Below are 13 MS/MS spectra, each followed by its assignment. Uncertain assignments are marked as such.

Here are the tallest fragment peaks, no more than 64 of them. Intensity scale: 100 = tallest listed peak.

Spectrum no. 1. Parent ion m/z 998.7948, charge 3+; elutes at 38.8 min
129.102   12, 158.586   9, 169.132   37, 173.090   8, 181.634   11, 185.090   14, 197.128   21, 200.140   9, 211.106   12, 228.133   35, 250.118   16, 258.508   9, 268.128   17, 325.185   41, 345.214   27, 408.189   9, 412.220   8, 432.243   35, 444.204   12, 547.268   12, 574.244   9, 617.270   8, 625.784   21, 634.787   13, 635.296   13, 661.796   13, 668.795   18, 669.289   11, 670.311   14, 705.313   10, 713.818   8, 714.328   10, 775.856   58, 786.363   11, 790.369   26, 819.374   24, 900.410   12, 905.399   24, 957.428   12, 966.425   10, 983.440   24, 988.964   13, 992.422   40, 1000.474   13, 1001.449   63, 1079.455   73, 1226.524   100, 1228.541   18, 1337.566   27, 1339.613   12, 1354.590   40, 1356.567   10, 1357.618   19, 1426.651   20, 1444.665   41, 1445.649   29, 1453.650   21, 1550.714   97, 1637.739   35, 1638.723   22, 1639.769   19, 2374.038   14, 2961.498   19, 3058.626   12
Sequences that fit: {"LNAEKN(deam)DNTPSTASPVQFSSDGWDSPTK": 0.85, "LNAEKNDN(deam)TPSTASPVQFSSDGWDSPTK": 0.05}
The site of the modification is ambiguous.
Peak labels, taking the likeliest candidate: y1-18 129.10; internal PV-28 169.13; internal TA 173.09; internal PS 185.09; internal PV 197.13; a2 200.14; b2-17 211.11; b2 228.13; internal PVQ 325.19; y3 345.21; internal SPVQ 412.22; y4 432.24; y8-18(2+) 444.20; y5 547.27; b12-18(2+) 634.79; y12-18(2+) 668.80; y12-17(2+) 669.29; b13-18(2+) 670.31; b14-18(2+) 713.82; y14(2+) 775.86; b7 786.36; y7 790.37; y15(2+) 819.37; b8 900.41; y8 905.40; b9-18 983.44; y9 992.42; b9 1001.45; y10 1079.46; y11 1226.52; y12-17 1337.57; b13-18 1339.61; y12 1354.59; b13 1357.62; b14-18 1426.65; b14 1444.67; y13 1453.65; y14 1550.71; y15 1637.74

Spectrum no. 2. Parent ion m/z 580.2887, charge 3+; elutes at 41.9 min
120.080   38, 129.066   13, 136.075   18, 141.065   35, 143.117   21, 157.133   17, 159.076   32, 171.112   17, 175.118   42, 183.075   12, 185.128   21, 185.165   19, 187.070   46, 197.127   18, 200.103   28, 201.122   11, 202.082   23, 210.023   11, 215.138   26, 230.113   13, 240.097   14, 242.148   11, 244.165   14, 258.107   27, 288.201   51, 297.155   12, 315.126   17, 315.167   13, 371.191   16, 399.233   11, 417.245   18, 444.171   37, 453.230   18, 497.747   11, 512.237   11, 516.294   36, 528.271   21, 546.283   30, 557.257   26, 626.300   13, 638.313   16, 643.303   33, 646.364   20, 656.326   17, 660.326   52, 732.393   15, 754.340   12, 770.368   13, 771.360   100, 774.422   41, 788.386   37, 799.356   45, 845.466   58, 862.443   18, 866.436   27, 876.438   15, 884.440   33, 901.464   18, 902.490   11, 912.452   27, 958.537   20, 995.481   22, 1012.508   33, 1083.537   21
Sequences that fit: none found

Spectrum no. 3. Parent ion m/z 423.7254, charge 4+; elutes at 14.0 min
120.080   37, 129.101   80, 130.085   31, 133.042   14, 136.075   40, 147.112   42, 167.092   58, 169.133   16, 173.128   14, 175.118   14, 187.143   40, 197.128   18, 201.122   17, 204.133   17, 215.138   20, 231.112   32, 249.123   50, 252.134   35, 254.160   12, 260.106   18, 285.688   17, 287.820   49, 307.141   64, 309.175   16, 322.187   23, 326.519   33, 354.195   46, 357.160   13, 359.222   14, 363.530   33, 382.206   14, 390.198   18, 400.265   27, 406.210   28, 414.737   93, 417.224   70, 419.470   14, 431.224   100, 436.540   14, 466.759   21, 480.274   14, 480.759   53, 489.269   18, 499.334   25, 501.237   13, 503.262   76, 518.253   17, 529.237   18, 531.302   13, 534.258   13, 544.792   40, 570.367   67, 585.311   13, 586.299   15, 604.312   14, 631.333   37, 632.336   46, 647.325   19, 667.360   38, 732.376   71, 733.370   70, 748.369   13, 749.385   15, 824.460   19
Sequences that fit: {"RPYIHH(cam)VQTPVC(cam)K": 0.70, "other": 0.30}
Peak labels: y1-18 129.10; y1-17 130.09; imm(C(cam)) 133.04; imm(Y) 136.08; y1 147.11; internal PV-28 169.13; internal PV 197.13; y4(2+) 252.13; b2 254.16; internal VC(cam) 260.11; b6(3+) 287.82; y2 307.14; internal PVC(cam) 357.16; b8(3+) 363.53; y3 406.21; b3 417.22; p-17(4+) 419.47; b6(2+) 431.22; b7(2+) 480.76; y4 503.26; b8(2+) 544.79; y5-18 586.30; y5 604.31; b5 667.36; y6 732.38

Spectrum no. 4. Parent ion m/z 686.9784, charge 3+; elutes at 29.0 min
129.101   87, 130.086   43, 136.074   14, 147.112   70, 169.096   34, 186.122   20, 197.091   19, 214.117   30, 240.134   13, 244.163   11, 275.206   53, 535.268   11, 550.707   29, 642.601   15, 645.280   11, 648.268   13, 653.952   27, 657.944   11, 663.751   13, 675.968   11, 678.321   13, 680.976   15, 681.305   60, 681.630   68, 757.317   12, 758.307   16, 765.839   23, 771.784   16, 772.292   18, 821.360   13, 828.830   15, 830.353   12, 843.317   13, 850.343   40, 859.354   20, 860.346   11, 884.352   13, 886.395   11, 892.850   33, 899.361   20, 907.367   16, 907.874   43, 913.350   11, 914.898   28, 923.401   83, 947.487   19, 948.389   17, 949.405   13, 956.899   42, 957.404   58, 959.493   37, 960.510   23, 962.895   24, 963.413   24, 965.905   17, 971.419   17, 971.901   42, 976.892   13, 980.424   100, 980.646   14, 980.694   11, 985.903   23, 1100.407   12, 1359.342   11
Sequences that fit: {"VNGEEIEYQPESEIEKK, carrying a calcium ion in place of two protons (+37.947 Da) at an undetermined site": 0.40, "other": 0.60}
Peak labels: y1-18 129.10; y1-17 130.09; imm(Y) 136.07; y1 147.11; a2 186.12; b2-17 197.09; b2 214.12; y2 275.21; y9-18(2+) 535.27; y16(3+) 653.95; p-18(3+) 680.98; p-17(3+) 681.31; y12(2+) 765.84; y13-18(2+) 821.36; y13(2+) 830.35; y15-17(2+) 914.90; y15(2+) 923.40; b16-17(2+) 948.39; b16(2+) 956.90; b16(2+)+i 957.40; y8 959.49; y16-18(2+) 971.42; y16-17(2+) 971.90; y16(2+) 980.42; b9 1100.41

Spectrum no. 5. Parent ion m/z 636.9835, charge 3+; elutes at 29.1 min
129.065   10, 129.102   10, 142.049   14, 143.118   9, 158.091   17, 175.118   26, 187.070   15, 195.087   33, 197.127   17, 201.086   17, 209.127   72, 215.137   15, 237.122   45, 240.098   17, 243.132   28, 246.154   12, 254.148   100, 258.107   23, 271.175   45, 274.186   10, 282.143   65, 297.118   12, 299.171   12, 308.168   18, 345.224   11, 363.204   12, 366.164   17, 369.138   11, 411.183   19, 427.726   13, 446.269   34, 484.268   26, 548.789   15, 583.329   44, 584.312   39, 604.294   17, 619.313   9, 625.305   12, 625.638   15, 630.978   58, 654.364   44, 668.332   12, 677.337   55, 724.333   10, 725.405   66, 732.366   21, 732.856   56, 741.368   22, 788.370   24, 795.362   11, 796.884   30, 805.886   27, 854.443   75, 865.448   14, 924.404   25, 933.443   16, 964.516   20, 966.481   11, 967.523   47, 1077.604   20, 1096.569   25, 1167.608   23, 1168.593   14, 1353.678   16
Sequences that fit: no confident match

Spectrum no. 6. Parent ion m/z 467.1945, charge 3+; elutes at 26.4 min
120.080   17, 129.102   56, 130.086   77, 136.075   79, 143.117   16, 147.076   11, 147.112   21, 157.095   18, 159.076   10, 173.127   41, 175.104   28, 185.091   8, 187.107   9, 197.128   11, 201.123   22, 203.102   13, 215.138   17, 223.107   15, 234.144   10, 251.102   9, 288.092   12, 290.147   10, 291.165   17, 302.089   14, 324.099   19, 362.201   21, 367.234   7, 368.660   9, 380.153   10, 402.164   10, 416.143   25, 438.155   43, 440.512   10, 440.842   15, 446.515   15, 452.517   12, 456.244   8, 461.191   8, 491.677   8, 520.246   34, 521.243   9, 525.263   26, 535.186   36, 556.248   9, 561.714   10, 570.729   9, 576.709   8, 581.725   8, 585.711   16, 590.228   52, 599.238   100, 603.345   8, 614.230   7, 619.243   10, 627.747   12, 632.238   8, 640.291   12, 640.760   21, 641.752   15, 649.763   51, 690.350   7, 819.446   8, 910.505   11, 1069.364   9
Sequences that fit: {"TTGGYEIDYAGSK with a calcium ion in place of two protons (+37.947 Da) (unlocalised)": 0.90}
Peak labels: y1-18 129.10; y1-17 130.09; imm(Y) 136.08; y1 147.11; internal TG 159.08; b2-18 185.09; b2 203.10; y2 234.14; y3 291.17; y4 362.20; p-18(3+) 461.19; y5 525.26; y10(2+) 570.73; y11-18(2+) 590.23; y11(2+) 599.24; y6 640.29; y12-18(2+) 640.76; y12(2+) 649.76

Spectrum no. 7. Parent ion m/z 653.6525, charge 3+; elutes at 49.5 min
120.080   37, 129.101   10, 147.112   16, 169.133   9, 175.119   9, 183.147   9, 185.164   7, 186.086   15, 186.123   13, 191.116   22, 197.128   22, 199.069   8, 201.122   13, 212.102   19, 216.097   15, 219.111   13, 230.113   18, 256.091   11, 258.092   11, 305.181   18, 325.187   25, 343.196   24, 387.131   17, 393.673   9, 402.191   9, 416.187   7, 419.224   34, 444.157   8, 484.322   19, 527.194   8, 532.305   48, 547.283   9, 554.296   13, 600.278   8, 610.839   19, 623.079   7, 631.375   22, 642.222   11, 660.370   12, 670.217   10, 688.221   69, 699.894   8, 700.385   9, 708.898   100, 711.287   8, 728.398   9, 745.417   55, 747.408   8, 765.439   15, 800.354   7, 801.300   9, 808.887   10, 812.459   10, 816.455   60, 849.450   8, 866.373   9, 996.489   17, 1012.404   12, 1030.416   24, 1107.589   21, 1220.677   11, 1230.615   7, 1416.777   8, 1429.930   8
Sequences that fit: {"QTIPC(cam)EGT(fo)DLANVLNSAK": 0.85, "other": 0.15}
Peak labels: y1-18 129.10; y1 147.11; y2-17 201.12; b2-18 212.10; b2 230.11; y3 305.18; b3-18 325.19; b3 343.20; internal PC(cam)E 387.13; y4 419.22; internal PC(cam)EG 444.16; y5 532.31; b5 600.28; y6 631.38; internal PC(cam)EGT(fo)D 688.22; y7-17 728.40; y7 745.42; y15(2+) 808.89; y8 816.46; b9-18 1012.40; b9 1030.42; y12 1230.62

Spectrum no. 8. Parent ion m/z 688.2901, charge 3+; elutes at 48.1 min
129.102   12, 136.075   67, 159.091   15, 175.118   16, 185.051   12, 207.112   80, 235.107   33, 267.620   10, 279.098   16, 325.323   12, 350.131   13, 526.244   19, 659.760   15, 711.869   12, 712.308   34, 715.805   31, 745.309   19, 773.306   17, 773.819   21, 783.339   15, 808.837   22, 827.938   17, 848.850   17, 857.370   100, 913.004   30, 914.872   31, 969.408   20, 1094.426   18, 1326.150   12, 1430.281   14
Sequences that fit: {"AYDPADLPNDWAGEGMYR, carrying a sodium ion in place of a proton (+21.982 Da) at an undetermined site": 0.90}
Peak labels: imm(Y) 136.08; imm(W) 159.09; y1 175.12; a2 207.11; b2 235.11; internal YD 279.10; b3 350.13; y4 526.24; y6 712.31; y12(2+) 715.81; y13(2+) 773.31; y7 783.34; y14(2+) 808.84; y15-17(2+) 848.85; y15(2+) 857.37; y16(2+) 914.87; y8 969.41; b10 1094.43

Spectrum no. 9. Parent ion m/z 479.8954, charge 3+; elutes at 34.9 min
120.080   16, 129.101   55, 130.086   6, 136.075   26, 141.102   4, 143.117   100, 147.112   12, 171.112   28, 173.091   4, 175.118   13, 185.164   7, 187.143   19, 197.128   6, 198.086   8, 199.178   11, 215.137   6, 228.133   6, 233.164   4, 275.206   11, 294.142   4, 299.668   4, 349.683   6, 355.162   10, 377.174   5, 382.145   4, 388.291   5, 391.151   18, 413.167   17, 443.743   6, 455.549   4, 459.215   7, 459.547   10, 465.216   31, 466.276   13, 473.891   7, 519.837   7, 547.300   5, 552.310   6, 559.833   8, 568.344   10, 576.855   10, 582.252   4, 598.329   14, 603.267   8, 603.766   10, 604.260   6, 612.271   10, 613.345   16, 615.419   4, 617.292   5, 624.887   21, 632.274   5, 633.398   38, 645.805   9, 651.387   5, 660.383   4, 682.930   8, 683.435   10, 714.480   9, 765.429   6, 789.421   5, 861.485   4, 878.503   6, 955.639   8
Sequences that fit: unknown

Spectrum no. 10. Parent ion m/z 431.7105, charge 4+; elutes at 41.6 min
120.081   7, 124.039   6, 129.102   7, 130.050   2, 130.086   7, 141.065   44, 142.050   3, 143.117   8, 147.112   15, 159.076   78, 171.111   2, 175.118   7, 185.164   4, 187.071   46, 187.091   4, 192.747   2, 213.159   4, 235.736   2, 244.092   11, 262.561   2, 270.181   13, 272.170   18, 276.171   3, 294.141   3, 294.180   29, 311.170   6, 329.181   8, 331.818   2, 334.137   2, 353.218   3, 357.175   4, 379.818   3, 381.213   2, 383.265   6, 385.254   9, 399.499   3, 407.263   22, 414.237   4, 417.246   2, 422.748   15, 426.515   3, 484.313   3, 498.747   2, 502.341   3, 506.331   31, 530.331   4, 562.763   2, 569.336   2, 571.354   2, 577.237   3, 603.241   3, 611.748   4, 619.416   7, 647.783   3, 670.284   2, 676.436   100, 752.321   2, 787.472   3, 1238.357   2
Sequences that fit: {"KGDGEIEGLTDSVLPR plus a calcium ion in place of two protons (+37.947 Da), site not determined": 0.40, "other": 0.60}
Peak labels: y1 175.12; y2 272.17; y3 385.25; y10(2+) 562.76; y5 571.35; b11(2+) 577.24; b12-18(2+) 611.75; b13(2+) 670.28

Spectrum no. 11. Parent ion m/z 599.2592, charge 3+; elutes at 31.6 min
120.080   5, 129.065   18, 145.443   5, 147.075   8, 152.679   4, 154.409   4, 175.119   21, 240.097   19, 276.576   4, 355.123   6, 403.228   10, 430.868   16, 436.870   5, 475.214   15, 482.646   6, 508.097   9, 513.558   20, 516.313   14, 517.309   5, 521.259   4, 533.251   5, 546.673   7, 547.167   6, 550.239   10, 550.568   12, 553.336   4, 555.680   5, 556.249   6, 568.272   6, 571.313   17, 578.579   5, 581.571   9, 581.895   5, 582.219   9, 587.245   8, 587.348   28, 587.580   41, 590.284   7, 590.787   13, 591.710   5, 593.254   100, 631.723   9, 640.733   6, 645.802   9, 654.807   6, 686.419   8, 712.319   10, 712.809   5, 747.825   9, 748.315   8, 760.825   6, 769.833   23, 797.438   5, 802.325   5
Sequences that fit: {"EQDDEPTEQVAIVER with a calcium ion in place of two protons (+37.947 Da); the site is not settled": 0.90}
Peak labels: y1 175.12; b2-18 240.10; b3-18 355.12; y3 403.23; y12(3+) 475.21; y13(3+) 513.56; y4 516.31; y10(2+) 571.31; y5 587.35; p-18(3+) 593.25; y11-18(2+) 645.80; y11(2+) 654.81; y6 686.42; y12(2+) 712.32; y13-18(2+) 760.83; y13(2+) 769.83

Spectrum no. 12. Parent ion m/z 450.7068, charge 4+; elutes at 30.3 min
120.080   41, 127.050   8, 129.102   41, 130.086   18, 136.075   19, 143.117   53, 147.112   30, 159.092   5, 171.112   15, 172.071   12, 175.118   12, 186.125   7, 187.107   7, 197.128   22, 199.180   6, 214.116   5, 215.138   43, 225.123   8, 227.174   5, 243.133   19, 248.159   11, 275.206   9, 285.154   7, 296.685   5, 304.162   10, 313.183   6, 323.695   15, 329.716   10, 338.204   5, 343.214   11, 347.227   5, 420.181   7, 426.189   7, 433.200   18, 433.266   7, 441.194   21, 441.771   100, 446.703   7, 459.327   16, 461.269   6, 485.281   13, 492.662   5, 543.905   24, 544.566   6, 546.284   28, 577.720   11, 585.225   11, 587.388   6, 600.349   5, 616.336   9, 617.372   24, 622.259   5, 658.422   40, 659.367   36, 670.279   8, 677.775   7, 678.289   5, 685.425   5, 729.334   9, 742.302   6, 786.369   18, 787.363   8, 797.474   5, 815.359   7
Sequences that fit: {"AVGDTIEWEDGKNVTK with a calcium ion in place of two protons (+37.947 Da) (unlocalised)": 0.90}
Peak labels: y1-18 129.10; y1-17 130.09; a2 143.12; y1 147.11; imm(W) 159.09; b2 171.11; y5(3+) 197.13; y2 248.16; y6(2+) 323.70; y3 347.23; y4 461.27; y14(3+) 543.91; y10(2+) 622.26; b12(2+) 670.28; y12(2+) 729.33; y14(2+) 815.36

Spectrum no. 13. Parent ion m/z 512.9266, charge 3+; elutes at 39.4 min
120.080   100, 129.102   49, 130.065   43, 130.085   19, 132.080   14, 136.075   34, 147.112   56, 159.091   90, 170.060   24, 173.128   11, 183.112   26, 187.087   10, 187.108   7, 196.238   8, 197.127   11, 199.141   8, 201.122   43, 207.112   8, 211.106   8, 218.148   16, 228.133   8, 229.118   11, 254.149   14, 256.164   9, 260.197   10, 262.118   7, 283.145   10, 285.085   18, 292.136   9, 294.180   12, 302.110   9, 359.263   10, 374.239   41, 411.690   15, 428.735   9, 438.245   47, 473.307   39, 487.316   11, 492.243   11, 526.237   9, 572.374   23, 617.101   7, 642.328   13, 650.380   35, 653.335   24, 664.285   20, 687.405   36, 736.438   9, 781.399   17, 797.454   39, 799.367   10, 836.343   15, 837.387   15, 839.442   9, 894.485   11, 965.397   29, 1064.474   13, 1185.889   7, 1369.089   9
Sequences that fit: {"KSFED(cam)WDVVGVAK": 0.65, "KSFE(cam)DWDVVGVAK": 0.05, "other": 0.30}
The site of the modification is ambiguous.
Peak labels, taking the likeliest candidate: imm(F) 120.08; y1-18 129.10; y1-17 130.09; y1 147.11; imm(W) 159.09; y2-17 201.12; y2 218.15; internal GVA 228.13; internal VVG 256.16; internal WD 302.11; y4 374.24; y8-17(2+) 428.74; y5 473.31; b4 492.24; y6 572.37; b5 664.29; y7 687.41; b7 965.40; b8 1064.47

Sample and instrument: Species: Caenorhabditis elegans. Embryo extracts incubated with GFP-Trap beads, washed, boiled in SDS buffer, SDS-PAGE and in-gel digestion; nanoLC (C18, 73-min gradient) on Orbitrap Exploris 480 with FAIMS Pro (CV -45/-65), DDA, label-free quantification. The sample: material: embryos; treatment: heat stress (26 °C); extract: GFP-Trap immunoprecipitation. The protease used was trypsin. Setup: Orbitrap Exploris 480, HCD.